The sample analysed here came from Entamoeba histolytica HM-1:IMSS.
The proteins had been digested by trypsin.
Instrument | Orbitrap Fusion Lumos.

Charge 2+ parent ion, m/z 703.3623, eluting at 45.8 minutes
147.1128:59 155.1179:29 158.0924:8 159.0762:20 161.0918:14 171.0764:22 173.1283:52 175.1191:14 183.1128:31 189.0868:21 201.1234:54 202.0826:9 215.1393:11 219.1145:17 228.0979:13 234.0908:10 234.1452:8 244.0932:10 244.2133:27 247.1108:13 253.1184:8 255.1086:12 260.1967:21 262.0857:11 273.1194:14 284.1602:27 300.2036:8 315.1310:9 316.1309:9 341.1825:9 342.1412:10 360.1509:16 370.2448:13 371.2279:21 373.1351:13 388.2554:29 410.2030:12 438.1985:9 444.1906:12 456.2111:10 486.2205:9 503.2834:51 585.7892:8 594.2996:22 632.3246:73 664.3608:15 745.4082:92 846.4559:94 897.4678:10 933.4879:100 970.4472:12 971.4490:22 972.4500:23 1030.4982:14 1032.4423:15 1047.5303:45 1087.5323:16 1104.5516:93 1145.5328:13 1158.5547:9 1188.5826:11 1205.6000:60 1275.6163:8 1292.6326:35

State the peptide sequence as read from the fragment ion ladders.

At charge 2+, a precursor m/z of 703.3623 gives a neutral mass of 1404.710 Da.

Start at 19.018 (water plus a proton) and follow the y series from the C-terminus:
y1 147.1128: +128.0950 = K
y2 260.1967: +113.0839 = L/I
y3 388.2554: +128.0587 = Q
y4 503.2834: +115.0280 = D
y5 632.3246: +129.0412 = E
y6 745.4082: +113.0836 = L/I
y7 846.4559: +101.0477 = T
y8 933.4879: +87.0320 = S
y9 1047.5303: +114.0424 = N
y10 1104.5516: +57.0213 = G
y11 1205.6000: +101.0484 = T
y12 1292.6326: +87.0326 = S
What is left from the last y ion to MH+: 113.08 = L/I

The matching sequence is LSTGNSTLEDQIK, which has a calculated mass of 1404.710 Da. These steps cannot tell L from I.

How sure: high, 99%
Annotation: 147.1128: y1, 159.0762: internal TG, 161.0918: internal ST-CO, 171.0764: internal ST-H2O, 173.1283: a2, 183.1128: b2-H2O, 189.0868: internal ST, 201.1234: b2, 202.0826: internal NS, 215.1393: internal TL, 244.0932: internal DQ, 255.1086: internal TGN-H2O, 260.1967: y2, 273.1194: internal TGN, 284.1602: b3-H2O, 341.1825: b4-H2O, 360.1509: internal STGN, 370.2448: y3-H2O, 371.2279: y3-NH3, 373.1351: internal EDQ, 388.2554: y3, 456.2111: b5-NH3, 486.2205: internal LEDQ, 503.2834: y4, 594.2996: y11-H2O²⁺, 632.3246: y5, 745.4082: y6, 846.4559: y7, 933.4879: y8, 1030.4982: y9-NH3, 1047.5303: y9, 1087.5323: y10-NH3, 1104.5516: y10, 1188.5826: y11-NH3, 1205.6000: y11, 1275.6163: y12-NH3, 1292.6326: y12